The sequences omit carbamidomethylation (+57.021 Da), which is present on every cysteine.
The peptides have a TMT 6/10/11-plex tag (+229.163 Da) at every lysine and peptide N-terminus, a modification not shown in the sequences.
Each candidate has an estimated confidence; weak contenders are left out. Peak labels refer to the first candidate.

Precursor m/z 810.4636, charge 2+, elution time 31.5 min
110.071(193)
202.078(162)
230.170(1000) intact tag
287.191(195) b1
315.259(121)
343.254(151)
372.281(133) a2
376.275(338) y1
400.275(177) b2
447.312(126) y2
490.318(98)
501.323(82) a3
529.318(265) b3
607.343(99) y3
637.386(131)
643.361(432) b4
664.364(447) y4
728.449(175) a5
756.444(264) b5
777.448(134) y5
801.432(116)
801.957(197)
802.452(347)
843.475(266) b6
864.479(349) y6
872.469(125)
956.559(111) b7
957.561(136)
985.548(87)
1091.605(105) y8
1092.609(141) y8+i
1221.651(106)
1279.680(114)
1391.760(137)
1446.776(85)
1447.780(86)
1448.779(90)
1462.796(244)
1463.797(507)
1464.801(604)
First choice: GLENISIGCAK (confident, 99%)
Precursor mass error: +0.5 ppm; Matched intensity: 56%; Bond coverage: 10 of 10; Precursor neutral mass: 1618.913 Da; Order taken from the database: none

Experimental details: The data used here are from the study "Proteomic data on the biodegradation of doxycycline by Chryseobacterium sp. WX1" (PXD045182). Organism of origin: Chryseobacterium sp. P567. Sample conditions: strain: WX1; material: cells; time: 24 h; medium: doxycycline degradation medium. The digest was prepared with trypsin. Instrument used: Orbitrap Exploris 480. Fragmentation used: HCD.